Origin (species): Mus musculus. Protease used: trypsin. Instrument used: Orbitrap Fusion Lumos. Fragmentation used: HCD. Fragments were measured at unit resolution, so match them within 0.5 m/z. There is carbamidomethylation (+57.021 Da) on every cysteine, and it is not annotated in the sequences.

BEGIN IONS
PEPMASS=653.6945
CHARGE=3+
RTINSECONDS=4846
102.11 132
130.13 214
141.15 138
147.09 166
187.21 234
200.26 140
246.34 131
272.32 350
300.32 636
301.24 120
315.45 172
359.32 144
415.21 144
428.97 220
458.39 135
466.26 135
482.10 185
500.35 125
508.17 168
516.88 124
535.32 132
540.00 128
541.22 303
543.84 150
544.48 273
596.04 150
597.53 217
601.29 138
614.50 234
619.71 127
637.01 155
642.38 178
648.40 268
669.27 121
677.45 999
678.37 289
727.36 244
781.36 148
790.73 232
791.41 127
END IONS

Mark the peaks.
y1-NH3 at 130.13, y1 at 147.09, y2 at 246.34, a2 at 272.32, b2 at 300.32, y3 at 359.32, b4 at 500.35, y9^2 at 516.88, b5 at 614.50, y6 at 677.45, y6 13C at 678.37, b6 or b13^2 at 727.36

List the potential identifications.
LWISNLEAQNLGNFIVK
Certainty: almost certain

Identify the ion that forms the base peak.
m/z 677.45 = y6; the last 6 residues (GNFIVK), charge 1+.

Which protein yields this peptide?
Regulator of G-protein signaling 9 (Rgs9, O54828), residues 63 to 79.

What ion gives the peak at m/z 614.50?
The peak at m/z 614.50 is the ion b5, which here means the first 5 residues (LWISN), charge 1+.

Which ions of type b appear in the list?
b2, b4 and b5.